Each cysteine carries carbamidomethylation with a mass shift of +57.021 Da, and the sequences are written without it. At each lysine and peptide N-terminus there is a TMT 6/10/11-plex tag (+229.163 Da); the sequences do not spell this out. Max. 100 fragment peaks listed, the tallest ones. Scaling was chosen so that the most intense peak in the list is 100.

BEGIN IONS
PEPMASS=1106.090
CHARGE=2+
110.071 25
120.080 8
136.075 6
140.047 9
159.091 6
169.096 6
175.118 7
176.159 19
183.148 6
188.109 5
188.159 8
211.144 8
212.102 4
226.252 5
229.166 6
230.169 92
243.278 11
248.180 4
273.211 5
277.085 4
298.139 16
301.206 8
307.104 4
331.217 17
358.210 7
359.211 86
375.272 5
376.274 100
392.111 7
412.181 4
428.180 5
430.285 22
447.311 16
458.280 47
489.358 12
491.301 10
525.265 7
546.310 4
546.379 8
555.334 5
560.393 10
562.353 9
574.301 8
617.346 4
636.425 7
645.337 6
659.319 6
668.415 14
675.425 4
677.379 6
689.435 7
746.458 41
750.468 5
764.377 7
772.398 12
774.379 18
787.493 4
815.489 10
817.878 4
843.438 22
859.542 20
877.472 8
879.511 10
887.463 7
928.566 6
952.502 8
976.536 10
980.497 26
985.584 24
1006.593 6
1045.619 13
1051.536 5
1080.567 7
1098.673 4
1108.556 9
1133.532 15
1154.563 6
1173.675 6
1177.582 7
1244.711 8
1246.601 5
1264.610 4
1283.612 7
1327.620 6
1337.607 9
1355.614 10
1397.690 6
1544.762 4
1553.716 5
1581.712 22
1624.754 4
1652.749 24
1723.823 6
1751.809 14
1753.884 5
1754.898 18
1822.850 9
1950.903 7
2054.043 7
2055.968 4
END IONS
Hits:
1. EVPLFIECDENFIK | 99%
Modified residues: only the fixed ones | Chemical formula: C96[13C]8H161N19[15N]2O29S | Matched intensity: 39% | Precursor neutral mass: 2210.165 Da
Interpreted peaks: 376.274 y(1) | 230.169 intact tag | 359.211 b(1) | 458.280 b(2) | 430.285 a(2) | 331.217 a(1) | 668.415 b(4) | 489.358 y(2) | 976.536 y(6)-H2O | 879.511 y(5) | 815.489 b(5) | 120.080 imm(F) | 1283.612 y(8) | 358.210 int PLF | 636.425 y(3) | 1154.563 y(7) | 928.566 b(6) | 1753.884 y(12) | 750.468 y(4) | 555.334 b(3) | 787.493 a(5)

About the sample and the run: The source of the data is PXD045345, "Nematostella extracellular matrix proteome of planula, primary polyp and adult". Source species: Nematostella vectensis. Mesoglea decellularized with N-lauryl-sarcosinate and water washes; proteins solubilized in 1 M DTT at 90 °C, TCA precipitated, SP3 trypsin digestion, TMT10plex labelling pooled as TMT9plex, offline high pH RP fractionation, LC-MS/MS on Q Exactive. Conditions of this sample: material: decellularized mesoglea (extracellular matrix). Digestion of the proteins employed trypsin. Instrument = Q Exactive.